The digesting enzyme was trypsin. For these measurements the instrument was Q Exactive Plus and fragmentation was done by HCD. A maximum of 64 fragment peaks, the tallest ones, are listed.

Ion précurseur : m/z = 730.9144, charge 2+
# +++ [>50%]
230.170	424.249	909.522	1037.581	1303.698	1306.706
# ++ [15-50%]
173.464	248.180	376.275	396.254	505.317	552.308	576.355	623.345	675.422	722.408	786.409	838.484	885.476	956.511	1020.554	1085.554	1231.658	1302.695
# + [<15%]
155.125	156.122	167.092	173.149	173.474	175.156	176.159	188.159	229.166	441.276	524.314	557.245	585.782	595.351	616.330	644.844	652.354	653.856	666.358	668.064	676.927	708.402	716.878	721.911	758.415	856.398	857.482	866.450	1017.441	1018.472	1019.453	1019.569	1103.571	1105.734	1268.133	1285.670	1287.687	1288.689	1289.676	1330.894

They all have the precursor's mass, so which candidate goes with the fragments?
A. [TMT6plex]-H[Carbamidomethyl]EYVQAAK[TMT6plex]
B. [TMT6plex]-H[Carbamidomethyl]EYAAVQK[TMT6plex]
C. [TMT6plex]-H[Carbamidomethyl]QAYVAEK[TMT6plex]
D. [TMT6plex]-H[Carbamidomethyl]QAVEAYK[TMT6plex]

C, namely [TMT6plex]-H[Carbamidomethyl]QAYVAEK[TMT6plex]. Number of matched b and y ions: 4 for A, 4 for B, 14 for C and 9 for D.

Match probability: 90%
Peak identities:
- y1, 376.275
- y2, 505.317
- y3, 576.355
- y4, 675.422
- y5, 838.484
- y6, 909.522
- y7, 1037.581
- b1, 424.249
- b2, 552.308
- b3, 623.345
- b4, 786.409
- b5, 885.476
- b6, 956.511
- b7, 1085.554
- y7-H2O, 1019.569
- y7-NH3, 1020.554
- a1, 396.254
- a2, 524.314
- a3, 595.351
- a4, 758.415
- a5, 857.482
- parent-H2O^2+, 721.911
- parent-NH3^2+, 722.408
- cleaved tag, 230.170